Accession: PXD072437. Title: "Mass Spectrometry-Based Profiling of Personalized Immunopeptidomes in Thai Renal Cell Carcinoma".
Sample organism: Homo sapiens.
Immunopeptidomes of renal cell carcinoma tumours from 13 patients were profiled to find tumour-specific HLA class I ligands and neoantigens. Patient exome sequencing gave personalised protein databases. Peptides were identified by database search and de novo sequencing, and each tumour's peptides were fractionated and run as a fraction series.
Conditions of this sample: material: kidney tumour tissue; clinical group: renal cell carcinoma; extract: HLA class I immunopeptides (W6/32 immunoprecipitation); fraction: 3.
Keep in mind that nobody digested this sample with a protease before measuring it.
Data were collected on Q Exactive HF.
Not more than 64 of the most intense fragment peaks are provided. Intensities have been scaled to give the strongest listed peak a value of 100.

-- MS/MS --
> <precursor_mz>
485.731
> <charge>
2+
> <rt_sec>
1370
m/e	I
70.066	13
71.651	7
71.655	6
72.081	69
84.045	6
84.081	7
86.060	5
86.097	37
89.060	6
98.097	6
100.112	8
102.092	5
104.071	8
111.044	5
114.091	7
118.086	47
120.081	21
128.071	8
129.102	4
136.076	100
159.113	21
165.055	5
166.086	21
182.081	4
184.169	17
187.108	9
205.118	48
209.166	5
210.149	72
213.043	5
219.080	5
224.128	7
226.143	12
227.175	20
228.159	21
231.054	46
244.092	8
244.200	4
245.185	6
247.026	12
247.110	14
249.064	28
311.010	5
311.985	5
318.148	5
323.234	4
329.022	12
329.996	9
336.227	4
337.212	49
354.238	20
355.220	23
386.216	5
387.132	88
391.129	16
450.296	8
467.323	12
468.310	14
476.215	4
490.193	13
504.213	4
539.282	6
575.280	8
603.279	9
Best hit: VM(ox)AGDIYSV (very high)
Modifications: oxidation on M2; Formula: C42H67N9O15S; Explained intensity: 35%; Bonds covered: 6 of 8; Source protein: Perilipin-2 (PLIN2, Q99541); Position in protein: 348-356; Stretches of unproven order: V1-M2, G4-D5
Ions assigned: 72.081 is Imm-V; 86.097 is Imm-L/I; 118.086 is y(1); 136.076 is Imm-Y; 187.108 is y(2)-H2O; 205.118 is y(2); 244.092 is int. AGD; 247.110 is b(2); 318.148 is b(3); 391.129 is int. M(ox)AGD; 490.193 is b(5); 539.282 is b(6)-CH4SO; 603.279 is b(6)